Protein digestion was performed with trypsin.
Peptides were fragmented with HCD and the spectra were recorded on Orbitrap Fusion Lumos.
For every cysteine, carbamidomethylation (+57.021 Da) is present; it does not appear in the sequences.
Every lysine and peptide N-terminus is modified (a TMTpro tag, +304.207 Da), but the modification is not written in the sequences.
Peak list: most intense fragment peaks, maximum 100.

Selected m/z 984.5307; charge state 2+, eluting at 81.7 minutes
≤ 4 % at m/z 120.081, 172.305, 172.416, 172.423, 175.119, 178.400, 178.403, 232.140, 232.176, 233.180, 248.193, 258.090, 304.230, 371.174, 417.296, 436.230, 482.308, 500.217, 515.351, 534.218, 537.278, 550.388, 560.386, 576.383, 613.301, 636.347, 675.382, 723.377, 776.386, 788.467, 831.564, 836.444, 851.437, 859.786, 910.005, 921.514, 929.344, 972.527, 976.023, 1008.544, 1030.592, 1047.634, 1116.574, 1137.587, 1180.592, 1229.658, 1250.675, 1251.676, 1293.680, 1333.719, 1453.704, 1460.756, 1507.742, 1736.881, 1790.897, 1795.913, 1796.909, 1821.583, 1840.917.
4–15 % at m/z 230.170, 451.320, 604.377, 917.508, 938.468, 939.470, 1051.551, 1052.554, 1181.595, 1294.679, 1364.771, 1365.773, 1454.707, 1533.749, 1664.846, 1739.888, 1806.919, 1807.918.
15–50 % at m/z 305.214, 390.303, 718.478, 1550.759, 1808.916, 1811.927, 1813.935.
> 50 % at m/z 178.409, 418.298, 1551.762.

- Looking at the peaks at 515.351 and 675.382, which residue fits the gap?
  The step is 160.031; cysteine (C) with carbamidomethylation has residue mass 160.031 and matches it.

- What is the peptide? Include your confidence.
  {"LPCLEISQSVTGFGR": "99%"}

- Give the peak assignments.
  175.119 (y1); 232.140 (y2); 436.230 (y4); 537.278 (y5); 636.347 (y6); 723.377 (y7); 851.437 (y8); 938.468 (y9); 1051.551 (y10); 1180.592 (y11); 1293.680 (y12); 1453.704 (y13); 1550.759 (y14); 418.298 (b1); 515.351 (b2); 675.382 (b3); 788.467 (b4); 917.508 (b5); 1030.592 (b6); 390.303 (a1); 976.023 (p-NH3++); 371.174 (internal-PCL); 500.217 (internal-PCLE); 613.301 (internal-PCLEI); 120.081 (Imm-F); 305.214 (cleaved tag); 939.470 (y9 M+1); 1052.554 (y10 M+1)

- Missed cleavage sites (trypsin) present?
  Missed cleavages: none.

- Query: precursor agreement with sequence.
  We calculate m/z 984.5308, so the error is -0.1 ppm.

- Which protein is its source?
  DNA polymerase delta catalytic subunit (POLD1, P28340), residues 711 to 725.